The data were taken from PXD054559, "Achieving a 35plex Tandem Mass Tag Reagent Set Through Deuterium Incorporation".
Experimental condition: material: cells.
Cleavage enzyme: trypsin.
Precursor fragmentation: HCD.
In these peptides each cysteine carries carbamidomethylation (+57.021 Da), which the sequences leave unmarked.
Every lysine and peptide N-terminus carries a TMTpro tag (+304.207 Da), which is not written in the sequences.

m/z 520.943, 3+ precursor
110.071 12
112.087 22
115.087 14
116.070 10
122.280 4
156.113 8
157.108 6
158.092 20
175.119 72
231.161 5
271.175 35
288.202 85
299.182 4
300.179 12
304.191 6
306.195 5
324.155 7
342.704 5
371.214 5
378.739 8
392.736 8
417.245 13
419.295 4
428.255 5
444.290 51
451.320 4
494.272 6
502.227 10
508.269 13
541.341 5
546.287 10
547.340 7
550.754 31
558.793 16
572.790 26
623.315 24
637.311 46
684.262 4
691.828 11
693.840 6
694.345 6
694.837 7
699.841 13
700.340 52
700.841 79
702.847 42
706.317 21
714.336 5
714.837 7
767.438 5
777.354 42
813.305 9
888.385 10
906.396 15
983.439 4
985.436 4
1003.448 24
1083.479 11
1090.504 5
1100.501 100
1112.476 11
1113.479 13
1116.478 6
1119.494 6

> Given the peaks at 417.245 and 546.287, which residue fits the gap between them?
Here the gap is 129.042, a match for glutamate (E) with its residue mass of 129.043.

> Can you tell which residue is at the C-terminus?
Residue: arginine (R).

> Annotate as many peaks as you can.
ion	m/z
y9	1100.501
y2	288.202
y1	175.119
b8 2+	637.311
y6	777.354
y2-NH3	271.175
y9 2+	550.754
b7 2+	572.790
y8	1003.448
imm R-NH3	112.087
y5	706.317
y1-NH3	158.092
y7	906.396
y3	417.245
b6 2+	508.269
y9-NH3	1083.479
y4	546.287
y8 2+	502.227
y7-H2O	888.385
b4 2+	392.736
internal PPE	324.155
y1-H2O	157.108
b5 2+	428.255
b4-NH3	767.438
b2-NH3	541.341
b1 2+	231.161
internal PPEACE	684.262
y8-H2O	985.436

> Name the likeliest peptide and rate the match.
RPPEACEELR, 99%

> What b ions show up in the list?
b1, b4, b5, b6, b7 and b8.